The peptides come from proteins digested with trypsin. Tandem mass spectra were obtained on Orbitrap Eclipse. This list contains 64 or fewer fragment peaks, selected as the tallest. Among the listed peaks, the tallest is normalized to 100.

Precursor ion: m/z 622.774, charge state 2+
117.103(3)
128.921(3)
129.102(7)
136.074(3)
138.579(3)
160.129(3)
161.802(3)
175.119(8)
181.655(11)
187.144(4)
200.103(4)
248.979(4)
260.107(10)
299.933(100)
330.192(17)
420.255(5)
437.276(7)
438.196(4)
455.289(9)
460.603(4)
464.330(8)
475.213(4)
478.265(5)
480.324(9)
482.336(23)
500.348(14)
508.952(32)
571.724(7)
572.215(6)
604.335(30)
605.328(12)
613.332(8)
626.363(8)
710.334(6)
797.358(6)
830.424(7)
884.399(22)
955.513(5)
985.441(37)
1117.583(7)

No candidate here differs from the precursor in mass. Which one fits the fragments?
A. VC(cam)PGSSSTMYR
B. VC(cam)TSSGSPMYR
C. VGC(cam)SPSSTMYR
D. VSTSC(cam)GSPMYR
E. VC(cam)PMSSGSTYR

B, i.e. VC(cam)TSSGSPMYR. Number of matched b and y ions: 3 for A, 6 for B, 1 for C, 2 for D and 3 for E.

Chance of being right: 99%
Peak labels:
mz,ion
985.441,y9
884.399,y8
260.107,b2
175.119,y1
797.358,y7
710.334,y6
136.074,imm(Y)